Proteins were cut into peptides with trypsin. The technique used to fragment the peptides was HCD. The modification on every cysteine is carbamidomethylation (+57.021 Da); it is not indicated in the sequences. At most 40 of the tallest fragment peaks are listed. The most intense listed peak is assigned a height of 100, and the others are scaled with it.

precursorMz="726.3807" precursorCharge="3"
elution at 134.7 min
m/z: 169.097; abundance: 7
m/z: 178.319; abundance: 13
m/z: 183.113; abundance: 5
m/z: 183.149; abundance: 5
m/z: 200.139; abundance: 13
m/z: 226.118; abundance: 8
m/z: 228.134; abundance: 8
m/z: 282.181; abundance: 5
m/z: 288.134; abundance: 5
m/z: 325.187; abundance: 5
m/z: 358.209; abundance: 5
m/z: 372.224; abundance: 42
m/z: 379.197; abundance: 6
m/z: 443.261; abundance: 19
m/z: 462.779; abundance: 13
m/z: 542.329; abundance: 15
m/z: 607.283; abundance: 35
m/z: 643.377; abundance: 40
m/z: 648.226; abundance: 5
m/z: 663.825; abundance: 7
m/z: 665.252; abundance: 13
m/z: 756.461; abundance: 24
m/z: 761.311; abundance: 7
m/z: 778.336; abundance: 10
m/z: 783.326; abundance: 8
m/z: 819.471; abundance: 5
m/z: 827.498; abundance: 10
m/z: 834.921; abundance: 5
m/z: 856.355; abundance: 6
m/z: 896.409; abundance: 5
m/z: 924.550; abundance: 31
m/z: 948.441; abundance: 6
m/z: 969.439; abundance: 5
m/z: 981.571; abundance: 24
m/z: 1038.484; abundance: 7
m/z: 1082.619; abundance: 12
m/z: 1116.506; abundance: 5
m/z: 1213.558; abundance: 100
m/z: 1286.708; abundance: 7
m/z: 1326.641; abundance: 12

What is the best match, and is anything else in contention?
DSQGNYIIGFTGPALTVAPGAK (firm, 99%)

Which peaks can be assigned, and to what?
ion	m/z
internal PA	169.097
y2-H2O	200.139
internal GPA	226.118
internal PAL	282.181
internal VAPG	325.187
y4	372.224
y5	443.261
y10(2+)	462.779
y6	542.329
y7	643.377
b6-NH3	648.226
b6	665.252
y8	756.461
b7-NH3	761.311
b7	778.336
y9	827.498
y10	924.550
b9	948.441
y11	981.571
y12	1082.619
y14	1286.708

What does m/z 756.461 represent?
m/z 756.461: y8, the last 8 residues (LTVAPGAK), charge 1+.